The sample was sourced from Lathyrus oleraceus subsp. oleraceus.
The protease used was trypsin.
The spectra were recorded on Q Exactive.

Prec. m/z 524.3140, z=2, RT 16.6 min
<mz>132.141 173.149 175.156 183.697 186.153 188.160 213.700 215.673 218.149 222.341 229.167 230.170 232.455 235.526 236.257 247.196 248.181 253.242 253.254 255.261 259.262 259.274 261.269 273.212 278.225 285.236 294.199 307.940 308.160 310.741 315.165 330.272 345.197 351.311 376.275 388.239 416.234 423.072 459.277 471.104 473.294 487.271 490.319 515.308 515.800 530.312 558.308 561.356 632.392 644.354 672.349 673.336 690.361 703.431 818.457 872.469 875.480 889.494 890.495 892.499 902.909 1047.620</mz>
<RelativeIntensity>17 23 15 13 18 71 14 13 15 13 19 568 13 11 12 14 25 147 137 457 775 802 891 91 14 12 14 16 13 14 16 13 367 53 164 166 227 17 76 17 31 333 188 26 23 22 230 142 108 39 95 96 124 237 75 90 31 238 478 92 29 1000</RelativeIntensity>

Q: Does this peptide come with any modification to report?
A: Yes, the peptide is modified: a TMT 6/10/11-plex tag on the N-terminus and a TMT 6/10/11-plex tag on K6.

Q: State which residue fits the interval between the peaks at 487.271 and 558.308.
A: The spacing of 71.037 matches alanine (A), whose residue mass is 71.037.

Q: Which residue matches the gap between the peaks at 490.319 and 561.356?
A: Gap of 71.037 observed, consistent with residue mass 71.037 for alanine (A).

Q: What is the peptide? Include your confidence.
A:
  (+229.16)-DAAAGK(+229.16)G (confidence 0.90)

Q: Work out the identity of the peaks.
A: 230.170 = tag ion, 345.197 = b1, 388.239 = a2, 416.234 = b2, 459.277 = a3, 473.294 = y3-NH3, 487.271 = b3, 490.319 = y3, 515.308 = prec-H2O^2, 515.800 = prec-NH3^2, 530.312 = a4, 558.308 = b4, 561.356 = y4, 632.392 = y5, 703.431 = y6, 1047.620 = prec

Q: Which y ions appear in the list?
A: y3, y4, y5 and y6.